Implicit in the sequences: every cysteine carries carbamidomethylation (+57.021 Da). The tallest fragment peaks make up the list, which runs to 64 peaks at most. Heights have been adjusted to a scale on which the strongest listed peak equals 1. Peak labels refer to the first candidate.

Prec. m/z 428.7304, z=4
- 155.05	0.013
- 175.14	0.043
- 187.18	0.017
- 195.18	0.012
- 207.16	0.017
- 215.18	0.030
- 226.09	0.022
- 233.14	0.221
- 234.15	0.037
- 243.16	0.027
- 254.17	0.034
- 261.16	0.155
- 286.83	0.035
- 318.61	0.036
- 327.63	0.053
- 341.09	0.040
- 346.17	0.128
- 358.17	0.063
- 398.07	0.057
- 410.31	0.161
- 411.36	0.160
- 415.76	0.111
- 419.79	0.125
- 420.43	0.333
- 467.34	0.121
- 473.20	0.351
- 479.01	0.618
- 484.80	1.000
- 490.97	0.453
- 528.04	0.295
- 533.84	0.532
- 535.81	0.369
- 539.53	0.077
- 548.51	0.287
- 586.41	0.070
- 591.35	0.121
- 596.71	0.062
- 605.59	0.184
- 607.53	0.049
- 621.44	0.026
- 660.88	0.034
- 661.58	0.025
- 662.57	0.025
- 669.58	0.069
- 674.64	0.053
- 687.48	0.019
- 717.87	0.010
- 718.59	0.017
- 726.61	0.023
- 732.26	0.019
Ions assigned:
- 233.14: a2
- 261.16: b2
- 358.17: b3-NH3
- 410.31: b7++
- 484.80: y12+++
- 490.97: y8++
- 533.84: y13+++
- 548.51: y9++
- 605.59: y10++ or b10++
- 669.58: y11++
Candidates:
1. LFNQNDSVKYDKLK: 0.99
Formula: C77H122N20O24
Calculated monoisotopic mass: 1710.8941 Da
Mass error: -0.9 ppm
Intensity explained: 46%

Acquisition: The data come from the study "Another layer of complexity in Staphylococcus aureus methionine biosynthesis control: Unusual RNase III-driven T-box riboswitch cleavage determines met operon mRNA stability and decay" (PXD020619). Material from Staphylococcus aureus subsp. aureus str. Newman was analysed. Conditions of this sample: strain: Newman; material: cells; medium: chemically defined medium without methionine; treatment: methionine addition after methionine deprivation; dose: 10 mM methionine. The protease used was trypsin. Fragment m/z values are accurate only to about 0.5.